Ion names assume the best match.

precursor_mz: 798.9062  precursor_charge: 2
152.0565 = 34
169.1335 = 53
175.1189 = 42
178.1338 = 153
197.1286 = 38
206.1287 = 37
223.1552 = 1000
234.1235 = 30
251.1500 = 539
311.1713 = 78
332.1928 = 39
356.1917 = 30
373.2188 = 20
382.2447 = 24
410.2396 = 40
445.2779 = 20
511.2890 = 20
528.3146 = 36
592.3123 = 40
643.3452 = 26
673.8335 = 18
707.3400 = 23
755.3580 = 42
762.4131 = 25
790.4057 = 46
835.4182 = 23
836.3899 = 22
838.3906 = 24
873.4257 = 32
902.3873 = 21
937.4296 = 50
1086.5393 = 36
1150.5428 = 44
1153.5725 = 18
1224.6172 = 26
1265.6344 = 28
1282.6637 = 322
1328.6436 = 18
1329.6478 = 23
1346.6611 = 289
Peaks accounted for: 169.1335 int PV-CO, 197.1286 int PV, 223.1552 a2+, 251.1500 b2+, 311.1713 int PVN, 332.1928 y3+, 410.2396 int PVNV, 445.2779 y4+, 511.2890 int PVNVT, 528.3146 y5-CH4SO+, 592.3123 y5+, 643.3452 y6-CH4SO+, 673.8335 y12++, 707.3400 y6+, 836.3899 y7+, 873.4257 y8-CH4SO+, 937.4296 y8+, 1086.5393 y10-CH4SO+, 1150.5428 y10+, 1282.6637 y12-CH4SO+, 1328.6436 y12-H2O+, 1329.6478 y12-H2O+ 13C, 1346.6611 y12+
Possible identities:
1. HIPVNVTEDM[Oxidation]IGQK | 0.99
Modified residues: oxidation on M10 | Elemental formula: C68H113N19O23S | Monoisotopic mass: 1595.7977 Da | Error: +0.1 ppm | Explained intensity: 82% | Bond coverage: 8 of 13 | Protein: Small ribosomal subunit protein uS19 (rpsS, Q5LW58) | Position in protein: 57-70 | Order not fixed by the main ion series: H1-I2, P3-V4, N5-V6, G12-K14

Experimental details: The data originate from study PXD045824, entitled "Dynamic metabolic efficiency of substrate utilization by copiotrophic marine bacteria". The study covers Alteromonas macleodii and Ruegeria pomeroyi DSS-3. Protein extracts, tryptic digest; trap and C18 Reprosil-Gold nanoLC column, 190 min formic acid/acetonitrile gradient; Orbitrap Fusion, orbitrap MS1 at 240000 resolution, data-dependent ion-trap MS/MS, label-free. The sample: strain: DSS-3; material: cells; medium: glucose + acetate. Enzyme: trypsin. Recorded on Orbitrap Fusion.